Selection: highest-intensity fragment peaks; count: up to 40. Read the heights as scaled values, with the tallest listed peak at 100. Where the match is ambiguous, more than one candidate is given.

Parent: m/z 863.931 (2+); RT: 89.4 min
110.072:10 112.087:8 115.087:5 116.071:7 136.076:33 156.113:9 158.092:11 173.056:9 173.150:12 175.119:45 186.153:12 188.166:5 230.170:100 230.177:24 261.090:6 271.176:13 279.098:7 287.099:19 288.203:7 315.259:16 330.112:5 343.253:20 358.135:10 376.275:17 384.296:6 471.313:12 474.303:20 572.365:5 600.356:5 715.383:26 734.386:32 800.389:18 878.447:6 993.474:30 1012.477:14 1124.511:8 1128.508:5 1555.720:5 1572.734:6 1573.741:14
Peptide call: (tmt)-LQEDYDMESVLR
ID confidence: very strong
PTMs: a TMT 6/10/11-plex tag on the N-terminus
Molecular formula: C71[13C]4H120N17[15N]O26S
Theoretical neutral mass: 1725.8446 Da
Explained intensity: 68%
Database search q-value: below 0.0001
Protein match: Serpin B9 (SERPINB9, P50453)
Peak assignments: {"230.170": "tag ion", "175.119": "y1", "136.076": "Y immonium", "734.386": "y6", "993.474": "b6", "715.383": "b4", "343.253": "b1", "474.303": "y4", "315.259": "a1", "1012.477": "y8", "271.176": "y2-NH3", "471.313": "b2", "158.092": "y1-NH3", "1124.511": "b7", "112.087": "R-NH3 immonium", "288.203": "y2", "279.098": "internal DY", "261.090": "internal ME", "878.447": "b5", "600.356": "b3", "572.365": "a3"}

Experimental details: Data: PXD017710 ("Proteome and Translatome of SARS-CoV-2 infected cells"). The analysed material came from Homo sapiens. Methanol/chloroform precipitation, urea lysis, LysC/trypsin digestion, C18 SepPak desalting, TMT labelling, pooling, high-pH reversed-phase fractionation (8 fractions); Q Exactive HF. Recorded for this sample: run type: fraction series; material: cells; fraction: 2. Digestion: trypsin. Acquisition: HCD on Q Exactive HF.